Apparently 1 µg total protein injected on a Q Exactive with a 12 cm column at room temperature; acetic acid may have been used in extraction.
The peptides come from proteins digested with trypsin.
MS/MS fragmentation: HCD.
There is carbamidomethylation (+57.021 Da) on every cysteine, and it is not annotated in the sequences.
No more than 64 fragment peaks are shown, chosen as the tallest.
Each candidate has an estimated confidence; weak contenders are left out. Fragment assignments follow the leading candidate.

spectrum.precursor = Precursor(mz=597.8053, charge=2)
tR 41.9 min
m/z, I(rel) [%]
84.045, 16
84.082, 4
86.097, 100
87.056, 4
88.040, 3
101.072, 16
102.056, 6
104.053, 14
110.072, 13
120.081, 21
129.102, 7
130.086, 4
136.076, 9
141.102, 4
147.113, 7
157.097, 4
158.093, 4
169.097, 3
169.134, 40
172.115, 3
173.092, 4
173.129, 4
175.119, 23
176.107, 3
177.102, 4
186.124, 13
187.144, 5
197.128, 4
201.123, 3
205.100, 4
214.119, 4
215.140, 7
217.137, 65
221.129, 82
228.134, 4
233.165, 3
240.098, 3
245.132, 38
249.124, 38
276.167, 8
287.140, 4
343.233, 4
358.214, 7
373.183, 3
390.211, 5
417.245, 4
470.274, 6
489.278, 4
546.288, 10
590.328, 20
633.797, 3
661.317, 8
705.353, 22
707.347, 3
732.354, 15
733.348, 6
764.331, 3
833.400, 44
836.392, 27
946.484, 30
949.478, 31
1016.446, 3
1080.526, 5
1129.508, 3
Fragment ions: 84.045 -> imm(E-H2O); 86.097 -> imm(L/I); 88.040 -> imm(D); 102.056 -> imm(E); 120.081 -> imm(F); 158.093 -> y1-NH3; 173.092 -> int. TA; 175.119 -> y1; 187.144 -> int. IT-CO; 197.128 -> int. IT-H2O; 215.140 -> int. IT; 221.129 -> a2; 249.124 -> b2; 417.245 -> y3; 546.288 -> y4; 661.317 -> y5; 732.354 -> y6; 833.400 -> y7; 946.484 -> y8
Leading candidate: TFITADELER
P(correct): 99%
Formula: C52H83N13O19; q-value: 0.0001; Precursor neutral mass: 1193.596 Da; Order not shown by the fragments: T1-F2, L8-E9